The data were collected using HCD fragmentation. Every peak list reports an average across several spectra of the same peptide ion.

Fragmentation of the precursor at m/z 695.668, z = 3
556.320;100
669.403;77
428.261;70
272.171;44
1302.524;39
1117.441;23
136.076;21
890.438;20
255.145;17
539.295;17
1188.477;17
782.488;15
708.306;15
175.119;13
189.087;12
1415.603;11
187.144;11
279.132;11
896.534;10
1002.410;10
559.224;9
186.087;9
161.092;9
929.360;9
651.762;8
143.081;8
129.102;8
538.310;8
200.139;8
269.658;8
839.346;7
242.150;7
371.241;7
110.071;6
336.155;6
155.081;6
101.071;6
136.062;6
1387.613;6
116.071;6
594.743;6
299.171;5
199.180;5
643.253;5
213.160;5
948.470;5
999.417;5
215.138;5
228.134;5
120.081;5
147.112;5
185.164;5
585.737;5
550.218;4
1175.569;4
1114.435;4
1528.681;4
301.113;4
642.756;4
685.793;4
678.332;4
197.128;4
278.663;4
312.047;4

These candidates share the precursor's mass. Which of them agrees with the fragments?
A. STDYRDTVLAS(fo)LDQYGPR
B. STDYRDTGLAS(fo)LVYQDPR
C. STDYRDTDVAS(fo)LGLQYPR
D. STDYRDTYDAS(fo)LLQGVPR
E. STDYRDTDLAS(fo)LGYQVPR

Answer D: STDYRDTYDAS(fo)LLQGVPR. Count of matched b and y ions: 4 for A, 6 for B, 4 for C, 15 for D and 5 for E.

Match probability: 0.99
Ion assignments: y1 175.119, y2 272.171, y3 371.241, y4 428.261, y5 556.320, y5++ 278.663, y6 669.403, y7 782.488, b2 189.087, b7 839.346, b8 1002.410, b9 1117.441, b9++ 559.224, b10 1188.477, b10++ 594.743, y2-NH3 255.145, y5-NH3 539.295, b9-H2O++ 550.218, b10-H2O++ 585.737, b11-H2O++ 643.253, a2 161.092, internal QG 186.087, internal VP 197.128, internal LQ 242.150, internal LQG 299.171, imm(Q) 101.071, imm(Y) 136.076